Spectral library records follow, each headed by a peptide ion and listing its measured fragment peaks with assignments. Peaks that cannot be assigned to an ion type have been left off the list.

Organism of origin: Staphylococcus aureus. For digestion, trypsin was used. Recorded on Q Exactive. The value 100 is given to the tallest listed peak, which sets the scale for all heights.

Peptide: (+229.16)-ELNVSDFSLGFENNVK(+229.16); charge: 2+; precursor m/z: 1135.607
#1 120.081,9 "immonium F"
#2 228.134,4 "internal-LN"
#3 230.170,100 "tag ion"
#4 331.218,26 "a1"
#5 359.213,81 "b1"
#6 376.276,81 "y1"
#7 444.302,14 "a2"
#8 472.297,40 "b2"
#9 475.344,26 "y2"
#10 558.345,13 "a3"
#11 572.360,4 "y3-NH3"
#12 586.340,92 "b3"
#13 589.387,22 "y3"
#14 657.413,26 "a4"
#15 685.408,41 "b4"
#16 772.440,16 "b5"
#17 814.462,3 "y5-H2O"
#18 832.472,17 "y5"
#19 869.455,4 "b6-H2O"
#20 887.467,76 "b6"
#21 979.542,9 "y6"
#22 1006.542,5 "a7"
#23 1019.537,4 "y7-NH3"
#24 1034.535,19 "b7"
#25 1036.562,35 "y7"
#26 1093.572,4 "a8"
#27 1103.556,10 "b8-H2O"
#28 1121.568,22 "b8"
#29 1149.646,12 "y8"
#30 1206.655,3 "a9"
#31 1216.641,7 "b9-H2O"
#32 1219.651,3 "y9-NH3"
#33 1234.651,9 "b9"
#34 1236.679,14 "y9"
#35 1366.729,4 "y10-NH3"
#36 1383.748,16 "y10"
#37 1438.743,4 "b11"
#38 1498.775,4 "y11"
#39 1567.784,5 "b12"
#40 1568.786,11 "y12-NH3"
#41 1585.807,11 "y12"
Conf.: 99%

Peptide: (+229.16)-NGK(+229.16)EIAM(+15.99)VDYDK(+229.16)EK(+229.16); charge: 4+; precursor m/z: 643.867
#1 230.170,96 "tag ion"
#2 344.213,10 "b1"
#3 376.276,34 "y1"
#4 505.319,14 "y2"
#5 758.492,7 "b3"
#6 859.540,15 "a4"
#7 862.576,100 "y3"
#8 887.534,61 "b4"
#9 972.625,37 "a5"
#10 977.603,11 "y4"
#11 1000.620,40 "b5"
#12 1043.662,12 "a6"
#13 1071.657,47 "b6"
#14 1140.667,99 "y5"
#15 1154.693,22 "b7-CH4SO"
#16 1354.761,17 "y7"
#17 1368.788,64 "b9-CH4SO"
#18 1432.787,14 "b9"
#19 1437.799,20 "y8-CH4SO"
#20 1508.834,25 "y9-CH4SO"
#21 1621.920,12 "y10-CH4SO"
#22 1646.878,38 "b11-CH4SO"
#23 2133.181,7 "b13-CH4SO"
#24 2165.241,12 "y13-CH4SO"
Conf.: 99%